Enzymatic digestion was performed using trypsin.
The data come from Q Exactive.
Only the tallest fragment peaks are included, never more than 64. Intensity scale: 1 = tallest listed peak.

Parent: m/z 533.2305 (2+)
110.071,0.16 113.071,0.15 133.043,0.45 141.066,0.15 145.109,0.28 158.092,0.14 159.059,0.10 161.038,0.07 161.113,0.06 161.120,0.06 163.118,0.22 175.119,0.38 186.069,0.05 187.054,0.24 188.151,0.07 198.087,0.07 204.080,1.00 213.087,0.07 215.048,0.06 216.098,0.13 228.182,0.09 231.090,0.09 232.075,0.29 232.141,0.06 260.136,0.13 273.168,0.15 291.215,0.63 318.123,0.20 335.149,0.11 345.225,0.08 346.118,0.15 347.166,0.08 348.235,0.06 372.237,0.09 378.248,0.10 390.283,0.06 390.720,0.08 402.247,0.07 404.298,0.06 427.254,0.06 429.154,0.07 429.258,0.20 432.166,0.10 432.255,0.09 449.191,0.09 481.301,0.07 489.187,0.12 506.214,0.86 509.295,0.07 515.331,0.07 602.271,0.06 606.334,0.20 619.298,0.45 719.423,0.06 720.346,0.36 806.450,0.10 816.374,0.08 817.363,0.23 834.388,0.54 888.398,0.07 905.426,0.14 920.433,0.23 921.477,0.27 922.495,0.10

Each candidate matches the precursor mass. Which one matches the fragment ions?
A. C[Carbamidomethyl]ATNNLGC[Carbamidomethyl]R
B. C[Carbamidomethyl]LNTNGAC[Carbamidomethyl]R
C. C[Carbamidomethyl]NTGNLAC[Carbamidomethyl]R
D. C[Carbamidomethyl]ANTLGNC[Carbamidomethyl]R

Option D. Ion types: b and y; matched: 6 for A, 3 for B, 4 for C and 10 for D.

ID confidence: 0.99
Peak labels: 133.043 a1, 158.092 y1-NH3, 175.119 y1, 198.087 internal NT-H2O, 204.080 a2, 216.098 internal NT, 232.075 b2, 318.123 a3, 335.149 y2, 346.118 b3, 429.154 b4-H2O, 432.166 y3-NH3, 449.191 y3, 489.187 y4-NH3, 506.214 y4, 602.271 y5-NH3, 619.298 y5, 720.346 y6, 816.374 y7-H2O, 817.363 y7-NH3, 834.388 y7, 888.398 y8-NH3, 905.426 y8